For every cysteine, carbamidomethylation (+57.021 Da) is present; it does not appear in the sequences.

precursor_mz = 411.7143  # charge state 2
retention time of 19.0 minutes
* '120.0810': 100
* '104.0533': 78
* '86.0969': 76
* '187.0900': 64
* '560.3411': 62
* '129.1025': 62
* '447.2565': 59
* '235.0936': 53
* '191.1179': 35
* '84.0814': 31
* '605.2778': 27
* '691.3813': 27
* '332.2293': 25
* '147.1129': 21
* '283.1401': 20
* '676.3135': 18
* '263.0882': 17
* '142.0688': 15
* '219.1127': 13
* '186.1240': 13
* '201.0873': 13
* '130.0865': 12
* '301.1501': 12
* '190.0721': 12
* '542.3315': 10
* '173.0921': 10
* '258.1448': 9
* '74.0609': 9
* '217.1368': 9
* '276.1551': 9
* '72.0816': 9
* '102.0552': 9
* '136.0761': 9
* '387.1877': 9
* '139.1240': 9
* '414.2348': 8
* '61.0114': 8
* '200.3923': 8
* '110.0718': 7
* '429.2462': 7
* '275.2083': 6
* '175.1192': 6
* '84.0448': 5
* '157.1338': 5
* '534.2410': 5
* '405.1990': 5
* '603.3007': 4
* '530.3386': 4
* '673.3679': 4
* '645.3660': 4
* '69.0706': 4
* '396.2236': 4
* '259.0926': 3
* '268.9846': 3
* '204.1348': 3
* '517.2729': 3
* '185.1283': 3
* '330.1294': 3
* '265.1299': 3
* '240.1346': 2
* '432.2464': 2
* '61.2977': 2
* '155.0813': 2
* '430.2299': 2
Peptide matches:
1. MMLDGKK (prob. 99%)
Modified residues: none
Elemental formula: C34H63N9O10S2
Calculated mass: 821.4139 Da
Precursor mass error: +0.1 ppm
Explained intensity: 55%
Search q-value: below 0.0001
Neutral mass: 821.414 Da
Interpreted peaks: 147.11 (y1), 275.21 (y2), 332.23 (y3), 447.26 (y4), 560.34 (y5), 691.38 (y6), 263.09 (b2), 676.31 (b6), 129.10 (y1-H2O), 130.09 (y1-NH3), 429.25 (y4-H2O), 430.23 (y4-NH3), 542.33 (y5-H2O), 673.37 (y6-H2O), 235.09 (a2), 186.12 (GK internal), 301.15 (DGK internal), 414.23 (LDGK internal), 84.08 (immonium K-NH3), 86.10 (immonium L/I), 104.05 (immonium M)

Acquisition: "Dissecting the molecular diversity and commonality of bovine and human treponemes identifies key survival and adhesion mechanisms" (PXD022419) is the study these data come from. Sample conditions: organism: Treponema phagedenis; material: cell pellet. Proteins were digested with trypsin. Acquired on Q Exactive.